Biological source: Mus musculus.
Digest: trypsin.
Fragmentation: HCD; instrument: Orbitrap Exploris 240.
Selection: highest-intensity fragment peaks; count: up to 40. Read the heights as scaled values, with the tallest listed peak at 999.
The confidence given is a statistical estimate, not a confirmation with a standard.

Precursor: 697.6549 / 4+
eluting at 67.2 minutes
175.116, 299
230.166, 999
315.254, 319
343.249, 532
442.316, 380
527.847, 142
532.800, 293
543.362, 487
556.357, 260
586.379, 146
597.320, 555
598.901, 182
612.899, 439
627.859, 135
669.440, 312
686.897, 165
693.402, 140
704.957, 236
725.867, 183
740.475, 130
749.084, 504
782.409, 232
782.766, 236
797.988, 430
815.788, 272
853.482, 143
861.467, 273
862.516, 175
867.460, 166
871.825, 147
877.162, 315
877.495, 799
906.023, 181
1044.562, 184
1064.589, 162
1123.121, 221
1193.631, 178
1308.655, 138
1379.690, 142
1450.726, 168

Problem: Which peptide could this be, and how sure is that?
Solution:
1. (+229.16)-IVTPGK(+229.16)GILAADESVGSMAK(+229.16)R (99%)

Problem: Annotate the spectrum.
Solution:
ion	m/z
y1	175.116
tag ion	230.166
a1	315.254
b1	343.249
b2	442.316
b6 2+	527.847
y8 2+	532.800
b3	543.362
b7 2+	556.357
y3-NH3	586.379
y9 2+	597.320
b8 2+	612.899
b9 2+	669.440
precursor-NH3 4+	693.402
b10 2+	704.957
y12 2+	725.867
b11 2+	740.475
y18 3+	749.084
y13 2+	782.409
y19 3+	782.766
b12 2+	797.988
y20 3+	815.788
y6-NH3	861.467
b13 2+	862.516
y15 2+	867.460
b20 3+	871.825
b14 2+	906.023
y8	1064.589
y18 2+	1123.121
y9	1193.631
y10	1308.655
y11	1379.690
y12	1450.726

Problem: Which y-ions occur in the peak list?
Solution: y1, y8, y9, y10, y11, y12, y13, y15, y18, y19 and y20.

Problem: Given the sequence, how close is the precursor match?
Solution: Calculated m/z: 697.6647; error: -14.0 ppm.